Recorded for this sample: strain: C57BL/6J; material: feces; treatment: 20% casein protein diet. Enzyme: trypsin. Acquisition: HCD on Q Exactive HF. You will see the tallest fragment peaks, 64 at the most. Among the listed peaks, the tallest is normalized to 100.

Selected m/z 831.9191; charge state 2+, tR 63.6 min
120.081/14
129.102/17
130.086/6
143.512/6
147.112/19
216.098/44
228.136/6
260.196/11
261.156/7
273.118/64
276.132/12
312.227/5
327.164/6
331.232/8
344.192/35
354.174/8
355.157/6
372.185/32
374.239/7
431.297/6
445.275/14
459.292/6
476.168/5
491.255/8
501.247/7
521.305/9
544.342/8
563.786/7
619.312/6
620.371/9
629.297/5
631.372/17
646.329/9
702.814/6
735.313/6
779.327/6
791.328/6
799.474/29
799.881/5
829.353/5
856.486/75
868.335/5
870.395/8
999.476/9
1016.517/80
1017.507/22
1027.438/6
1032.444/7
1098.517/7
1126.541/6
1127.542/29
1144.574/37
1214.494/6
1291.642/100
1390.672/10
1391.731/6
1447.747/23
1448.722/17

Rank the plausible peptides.
SQGVFQC(cam)GPASVNAIK
Confidence: very strong

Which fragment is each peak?
m/z 1291.642: y12+
m/z 1016.517: y10+
m/z 856.486: y9+
m/z 273.118: b3+
m/z 216.098: b2+
m/z 1144.574: y11+
m/z 344.192: a4+
m/z 372.185: b4+
m/z 1127.542: y11-NH3+
m/z 799.474: y8+
m/z 1447.747: y14+
m/z 147.112: y1+
m/z 129.102: y1-H2O+
m/z 631.372: y6+
m/z 120.081: imm(F)
m/z 445.275: y4+
m/z 276.132: int. FQ
m/z 260.196: y2+
m/z 646.329: y12++
m/z 331.232: y3+
m/z 544.342: y5+
m/z 354.174: b4-H2O+
m/z 563.786: y11-H2O++
m/z 501.247: b5-H2O+
m/z 1032.444: b10+
m/z 355.157: b4-NH3+
m/z 130.086: y1-NH3+
m/z 629.297: b6-H2O+

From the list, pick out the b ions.
b2, b3, b4 and b10.